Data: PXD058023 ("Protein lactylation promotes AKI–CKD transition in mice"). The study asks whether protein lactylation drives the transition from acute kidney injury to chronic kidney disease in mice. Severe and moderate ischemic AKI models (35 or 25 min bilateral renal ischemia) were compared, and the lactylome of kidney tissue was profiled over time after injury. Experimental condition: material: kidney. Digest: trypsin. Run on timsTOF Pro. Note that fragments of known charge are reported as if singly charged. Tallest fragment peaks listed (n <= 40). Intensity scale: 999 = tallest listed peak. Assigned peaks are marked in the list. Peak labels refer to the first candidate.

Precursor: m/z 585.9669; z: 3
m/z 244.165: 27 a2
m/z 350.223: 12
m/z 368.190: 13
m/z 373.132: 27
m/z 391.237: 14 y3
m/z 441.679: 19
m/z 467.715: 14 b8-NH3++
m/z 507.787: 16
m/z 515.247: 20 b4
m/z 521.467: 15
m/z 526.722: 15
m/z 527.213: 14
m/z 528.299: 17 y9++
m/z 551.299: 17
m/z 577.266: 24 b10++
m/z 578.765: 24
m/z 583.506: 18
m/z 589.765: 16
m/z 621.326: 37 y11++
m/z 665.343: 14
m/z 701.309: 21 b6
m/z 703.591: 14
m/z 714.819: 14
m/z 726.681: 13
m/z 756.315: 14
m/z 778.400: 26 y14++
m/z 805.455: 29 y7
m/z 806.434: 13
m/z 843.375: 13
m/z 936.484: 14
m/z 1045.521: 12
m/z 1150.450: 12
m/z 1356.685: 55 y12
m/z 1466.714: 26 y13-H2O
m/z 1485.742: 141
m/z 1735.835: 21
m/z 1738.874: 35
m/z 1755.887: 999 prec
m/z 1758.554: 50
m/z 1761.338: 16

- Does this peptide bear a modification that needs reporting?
  Yes, it bears lactylation on K1.

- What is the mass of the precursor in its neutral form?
  Mass (neutral) 1754.879 Da, computed as (m/z − 1.00728) × 3.

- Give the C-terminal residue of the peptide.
  Lysine [K].

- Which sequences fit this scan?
  K[Lactyl]AQDEGHLSDIVPFK
Estimated confidence: probable
Competing matches: none